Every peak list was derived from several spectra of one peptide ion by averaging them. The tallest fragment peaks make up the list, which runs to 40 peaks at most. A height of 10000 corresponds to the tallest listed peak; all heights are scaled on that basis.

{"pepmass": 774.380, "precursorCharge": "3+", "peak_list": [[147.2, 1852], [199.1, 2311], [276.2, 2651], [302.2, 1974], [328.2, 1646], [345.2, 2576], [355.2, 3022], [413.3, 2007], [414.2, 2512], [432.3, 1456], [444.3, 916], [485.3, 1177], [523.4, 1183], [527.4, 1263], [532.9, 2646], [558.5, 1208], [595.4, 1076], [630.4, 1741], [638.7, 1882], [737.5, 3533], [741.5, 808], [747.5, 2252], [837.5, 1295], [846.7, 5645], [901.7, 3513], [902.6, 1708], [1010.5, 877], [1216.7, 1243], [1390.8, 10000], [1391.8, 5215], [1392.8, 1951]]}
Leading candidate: ADVSEQSITPQTPAHPSVAEEK 0.60
Explained peaks:
- y1, 147.2
- y2, 276.2
- a4, 345.2
- b4-18, 355.2
- y12^3, 432.3
- y10^2, 532.9
- y5-17, 558.5
- b6, 630.4
- y12-18^2, 638.7
- y14-18^2, 737.5
- y7-18, 741.5
- y16-18^2, 837.5
- y16^2, 846.7
- y17-18^2, 901.7
- b10-18, 1010.5
- y13, 1390.8
- y13 13C, 1391.8

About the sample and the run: This one is from Zea mays. Which fragmentation method? HCD. Expect fragment mass errors of up to 0.5 m/z.